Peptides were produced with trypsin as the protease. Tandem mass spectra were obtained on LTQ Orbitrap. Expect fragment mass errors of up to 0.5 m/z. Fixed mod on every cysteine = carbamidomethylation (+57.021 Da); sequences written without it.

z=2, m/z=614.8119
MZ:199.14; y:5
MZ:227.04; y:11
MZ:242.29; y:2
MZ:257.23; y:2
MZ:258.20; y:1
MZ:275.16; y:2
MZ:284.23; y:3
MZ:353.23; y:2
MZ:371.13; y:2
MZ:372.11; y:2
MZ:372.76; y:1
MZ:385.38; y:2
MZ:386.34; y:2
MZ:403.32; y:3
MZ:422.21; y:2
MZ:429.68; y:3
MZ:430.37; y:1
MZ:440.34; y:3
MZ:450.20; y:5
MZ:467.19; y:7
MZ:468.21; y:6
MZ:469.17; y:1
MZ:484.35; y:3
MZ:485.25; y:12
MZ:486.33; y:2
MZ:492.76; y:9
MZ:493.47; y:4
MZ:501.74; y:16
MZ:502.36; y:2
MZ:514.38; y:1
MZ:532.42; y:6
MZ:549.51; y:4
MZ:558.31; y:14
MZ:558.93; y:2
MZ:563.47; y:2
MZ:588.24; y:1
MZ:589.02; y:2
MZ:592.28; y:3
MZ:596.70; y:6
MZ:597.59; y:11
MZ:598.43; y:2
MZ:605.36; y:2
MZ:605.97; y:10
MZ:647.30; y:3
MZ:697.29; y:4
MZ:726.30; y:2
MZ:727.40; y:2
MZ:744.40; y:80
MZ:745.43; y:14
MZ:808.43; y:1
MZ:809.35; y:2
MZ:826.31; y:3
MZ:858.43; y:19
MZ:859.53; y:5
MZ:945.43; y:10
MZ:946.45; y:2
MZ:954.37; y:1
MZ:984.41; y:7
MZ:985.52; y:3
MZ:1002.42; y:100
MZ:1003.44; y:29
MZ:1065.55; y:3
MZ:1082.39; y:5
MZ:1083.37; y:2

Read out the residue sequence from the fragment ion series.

The uncharged mass of the precursor at m/z 614.8119 (2+) is 1227.609 Da.

y series, C-terminal end first, starting from the mass of water plus a proton (19.018):
y? 403.32: +384.30 = a gap, left open
y? 532.42: +129.10 = E
y? 647.30: +114.88 = D
y? 744.40: +97.10 = P
y? 858.43: +114.03 = N
y? 945.43: +87.00 = S
y? 1002.42: +56.99 = G
Intact peptide (MH+) less the final y ion: 226.20 = a mass that would fit E + P, or L/I + L/I

In the b series, reading runs from the N-terminus and begins at a proton (1.007):
b2 227.04: +226.03 = a mass that would fit E + P, or L/I + L/I
b3 284.23: +57.19 = G
b5 485.25: +201.02 = a mass that would fit N + S
b7 697.29: +212.04 = a mass that would fit D + P, or L/I + V
b8 826.31: +129.02 = E
b10 1082.39: +256.08 = possibly K/Q + K/Q
From the last b ion up to MH+ less water: 128.22 = K/Q

The steps fix {226.03}GSNPDE{256.08}(K/Q), where a mass stands for residues that they leave open.

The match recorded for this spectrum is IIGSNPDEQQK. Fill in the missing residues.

II weighs 226.168, for the gap of 226.03.
QQ weighs 256.117, for the gap of 256.08.
Total: 1227.610 Da calculated, 1227.609 Da from the precursor.

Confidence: 99%
Interpreted peaks: y3 at 403.32 | y4 at 532.42 | y5 at 647.30 | y6 at 744.40 | y7 at 858.43 | y7++ at 429.68 | y8 at 945.43 | y9 at 1002.42 | y9++ at 501.74 | y10++ at 558.31 | b2 at 227.04 | b3 at 284.23 | b5 at 485.25 | b7 at 697.29 | b8 at 826.31 | b10 at 1082.39 | y6-NH3 at 727.40 | y9-H2O at 984.41 | y9-H2O++ at 492.76 | b5-H2O at 467.19 | b10-NH3 at 1065.55 | a2 at 199.14 | p-H2O++ at 605.97 | b5 isotope at 486.33 | y6 isotope at 745.43 | y7 isotope at 859.53 | y8 isotope at 946.45 | y9 isotope at 1003.44 | b10 isotope at 1083.37